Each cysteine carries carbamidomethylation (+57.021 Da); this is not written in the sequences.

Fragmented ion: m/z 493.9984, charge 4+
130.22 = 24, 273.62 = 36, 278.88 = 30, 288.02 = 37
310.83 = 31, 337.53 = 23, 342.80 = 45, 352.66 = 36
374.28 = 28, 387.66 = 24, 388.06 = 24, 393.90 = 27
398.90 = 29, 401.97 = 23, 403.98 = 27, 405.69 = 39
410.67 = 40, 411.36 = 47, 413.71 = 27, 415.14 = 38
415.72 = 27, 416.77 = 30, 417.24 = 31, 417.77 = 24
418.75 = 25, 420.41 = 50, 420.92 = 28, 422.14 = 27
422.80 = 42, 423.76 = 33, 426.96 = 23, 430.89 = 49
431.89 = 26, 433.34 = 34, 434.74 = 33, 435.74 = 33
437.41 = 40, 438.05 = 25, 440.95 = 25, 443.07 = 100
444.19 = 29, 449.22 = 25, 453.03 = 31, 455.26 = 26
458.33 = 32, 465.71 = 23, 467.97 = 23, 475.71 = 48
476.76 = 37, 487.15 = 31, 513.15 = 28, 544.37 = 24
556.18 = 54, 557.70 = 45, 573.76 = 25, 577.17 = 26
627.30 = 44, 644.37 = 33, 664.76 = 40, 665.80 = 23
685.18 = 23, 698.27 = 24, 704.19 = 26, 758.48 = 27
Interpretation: EGHHLAPTDKENPTGELK - 90%
Modifications: none
Formula: C84H133N25O30
Error: -0.3 ppm
Bonds covered: 4 of 17
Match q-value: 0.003
Protein: Peptidase M16C associated (Tery_1179, Q116N7)
Position in protein: 149-166
Organism: Trichodesmium erythraeum
Measured neutral mass: 1971.964 Da
Assigned peaks: 411.36: y11+++, 644.37: y6+, 664.76: y12++, 758.48: y7+

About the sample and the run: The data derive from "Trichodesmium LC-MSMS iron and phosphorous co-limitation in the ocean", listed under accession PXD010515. Biological source: Trichodesmium erythraeum IMS101. The proteins had been digested by trypsin. Acquired on Orbitrap Fusion. The fragment scans are low resolution (about ±0.5 m/z).